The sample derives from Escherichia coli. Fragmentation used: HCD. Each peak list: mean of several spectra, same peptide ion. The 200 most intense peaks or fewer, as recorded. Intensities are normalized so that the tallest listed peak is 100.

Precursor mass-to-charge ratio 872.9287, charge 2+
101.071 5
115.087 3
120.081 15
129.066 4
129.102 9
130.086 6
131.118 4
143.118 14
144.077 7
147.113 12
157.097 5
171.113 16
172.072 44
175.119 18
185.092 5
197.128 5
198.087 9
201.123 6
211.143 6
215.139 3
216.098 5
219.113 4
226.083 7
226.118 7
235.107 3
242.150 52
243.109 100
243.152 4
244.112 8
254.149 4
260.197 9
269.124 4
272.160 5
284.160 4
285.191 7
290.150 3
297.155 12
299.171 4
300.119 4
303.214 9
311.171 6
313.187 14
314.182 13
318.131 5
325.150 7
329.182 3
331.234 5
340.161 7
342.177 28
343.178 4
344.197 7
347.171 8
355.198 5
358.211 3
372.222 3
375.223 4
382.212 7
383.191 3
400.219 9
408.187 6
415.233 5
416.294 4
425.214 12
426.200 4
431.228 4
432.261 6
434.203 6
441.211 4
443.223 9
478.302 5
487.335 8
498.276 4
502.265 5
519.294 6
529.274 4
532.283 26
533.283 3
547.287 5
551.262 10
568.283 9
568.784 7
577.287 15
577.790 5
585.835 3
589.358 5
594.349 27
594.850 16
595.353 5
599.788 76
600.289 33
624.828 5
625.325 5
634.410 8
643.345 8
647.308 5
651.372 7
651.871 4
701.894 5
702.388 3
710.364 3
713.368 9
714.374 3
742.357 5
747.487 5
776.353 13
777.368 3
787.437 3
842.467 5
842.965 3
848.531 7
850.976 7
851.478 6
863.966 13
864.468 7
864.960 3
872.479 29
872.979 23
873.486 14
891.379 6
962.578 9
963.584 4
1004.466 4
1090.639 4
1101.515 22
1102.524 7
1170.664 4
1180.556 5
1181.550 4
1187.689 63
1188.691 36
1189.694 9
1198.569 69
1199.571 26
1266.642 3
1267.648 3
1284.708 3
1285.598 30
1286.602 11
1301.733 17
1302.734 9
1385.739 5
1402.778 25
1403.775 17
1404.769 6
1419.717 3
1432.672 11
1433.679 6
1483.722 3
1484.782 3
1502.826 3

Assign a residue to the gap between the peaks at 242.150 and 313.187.
Gap of 71.037 observed, consistent with residue mass 71.037 for alanine (A).

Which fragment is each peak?
y1 175.119
y5 532.283
y6 647.308
y7 776.353
y8 891.379
y9 1004.466
y10 1101.515
y10²⁺ 551.262
y11 1198.569
y11²⁺ 599.788
y12 1285.598
y13 1432.672
b2 171.113
b3 242.150
b4 313.187
b6 547.287
y11-H2O 1180.556
b6-H2O 529.274
a2 143.118
a4 285.191
a6 519.294
internal AAF 290.150
imm. F 120.081
b3 M+1 243.152
y5 M+1 533.283
y11²⁺ M+1 600.289
y7 M+1 777.368
y10 M+1 1102.524
y11-H2O M+1 1181.550
y11 M+1 1199.571
y12 M+1 1286.602
y13 M+1 1433.679

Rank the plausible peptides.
{"GIAAFSPPLDEDGNSVR": "high"}

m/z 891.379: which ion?
Peak at m/z 891.379, assigned y8: the last 8 residues (DEDGNSVR), charge 1+.

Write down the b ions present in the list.
b2, b3, b4 and b6.

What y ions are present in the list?
y1, y5, y6, y7, y8, y9, y10, y11, y12 and y13.

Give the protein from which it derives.
Glutaminase 1 (glsA1, P77454), residues 275 to 291.